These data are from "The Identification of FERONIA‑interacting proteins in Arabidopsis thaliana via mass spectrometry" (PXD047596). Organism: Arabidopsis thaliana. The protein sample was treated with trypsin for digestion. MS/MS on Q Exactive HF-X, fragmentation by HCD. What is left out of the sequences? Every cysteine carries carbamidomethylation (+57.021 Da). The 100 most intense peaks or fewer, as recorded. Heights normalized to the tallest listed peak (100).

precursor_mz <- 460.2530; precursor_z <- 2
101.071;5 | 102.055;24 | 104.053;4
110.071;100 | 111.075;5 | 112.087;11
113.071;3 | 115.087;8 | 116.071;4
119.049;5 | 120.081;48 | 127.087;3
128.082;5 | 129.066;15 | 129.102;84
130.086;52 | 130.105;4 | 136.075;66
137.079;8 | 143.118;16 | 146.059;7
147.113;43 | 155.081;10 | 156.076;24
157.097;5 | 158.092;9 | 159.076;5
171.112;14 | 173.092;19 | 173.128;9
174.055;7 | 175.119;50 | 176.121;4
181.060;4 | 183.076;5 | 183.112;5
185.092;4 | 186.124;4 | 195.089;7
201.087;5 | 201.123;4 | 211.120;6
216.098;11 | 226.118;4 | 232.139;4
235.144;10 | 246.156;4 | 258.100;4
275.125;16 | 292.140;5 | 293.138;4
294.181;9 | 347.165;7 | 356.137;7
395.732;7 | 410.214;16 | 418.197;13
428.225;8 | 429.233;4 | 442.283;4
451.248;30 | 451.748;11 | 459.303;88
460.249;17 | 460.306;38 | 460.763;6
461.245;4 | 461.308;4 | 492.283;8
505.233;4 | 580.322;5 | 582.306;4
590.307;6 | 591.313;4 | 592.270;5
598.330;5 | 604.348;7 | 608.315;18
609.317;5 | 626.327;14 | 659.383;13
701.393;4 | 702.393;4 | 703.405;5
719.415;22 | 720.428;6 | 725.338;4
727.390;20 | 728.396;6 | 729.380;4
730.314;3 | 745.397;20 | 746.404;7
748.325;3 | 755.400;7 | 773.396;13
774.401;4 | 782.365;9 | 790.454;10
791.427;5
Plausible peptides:
- EAARPTFK (prob. 98%)
Mods: none
Chemical formula: C41H66N12O12
Calculated mass: 918.4923 Da
Error: -0.9 ppm
Share of listed intensity explained: 39%
Observed mass: 918.491 Da
Peak annotations: 147.113 (y(1)), 294.181 (y(2)), 492.283 (y(4)), 719.415 (y(6)), 790.454 (y(7)), 395.732 (y(7)²⁺), 201.087 (b(2)), 428.225 (b(4)), 626.327 (b(6)), 773.396 (b(7)), 129.102 (y(1)-H2O), 130.086 (y(1)-NH3), 702.393 (y(6)-NH3), 183.076 (b(2)-H2O), 410.214 (b(4)-H2O), 608.315 (b(6)-H2O), 102.055 (a(1)), 173.092 (a(2)), 598.330 (a(6)), 745.397 (a(7)), 451.248 (p-H2O²⁺), 112.087 (R-NH3 immonium), 120.081 (F immonium), 130.105 (y(1)-H2O 13C), 451.748 (p-H2O²⁺ 13C), 609.317 (b(6)-H2O 13C), 746.404 (a(7) 13C), 774.401 (b(7) 13C)